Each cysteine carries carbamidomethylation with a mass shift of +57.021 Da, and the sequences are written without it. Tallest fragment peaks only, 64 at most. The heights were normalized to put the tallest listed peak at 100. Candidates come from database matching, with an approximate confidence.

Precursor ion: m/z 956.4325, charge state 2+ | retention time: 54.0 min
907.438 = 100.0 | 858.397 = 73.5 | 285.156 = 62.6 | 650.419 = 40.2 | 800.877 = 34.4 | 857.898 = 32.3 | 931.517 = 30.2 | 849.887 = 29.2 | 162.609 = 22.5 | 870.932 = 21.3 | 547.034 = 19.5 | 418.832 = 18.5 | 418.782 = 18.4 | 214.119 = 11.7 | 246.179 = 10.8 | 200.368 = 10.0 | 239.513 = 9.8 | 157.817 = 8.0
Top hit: VNALES[Phospho]DGDGEKEIEVK
Estimated probability: 0.90
PTMs: phosphorylation on S6 | Calculated mass: 1910.8510 Da | Share of listed intensity explained: 56% | Cleavages seen: 4 of 16 | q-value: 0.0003
Fragment assignments:
  214.119 b2
  246.179 y2
  285.156 b3
  800.877 y15-H3PO4^2+
  849.887 y15^2+
  857.898 y16-H3PO4^2+
  907.438 parent-H3PO4^2+
  931.517 y8

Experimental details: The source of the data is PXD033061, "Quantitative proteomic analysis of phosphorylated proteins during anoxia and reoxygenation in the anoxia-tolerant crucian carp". The sample was obtained from Carassius carassius. Conditions of this sample: material: brain; extract: phosphopeptides (TiO2 enrichment). The enzyme used for digestion was trypsin. Spectra from Q Exactive.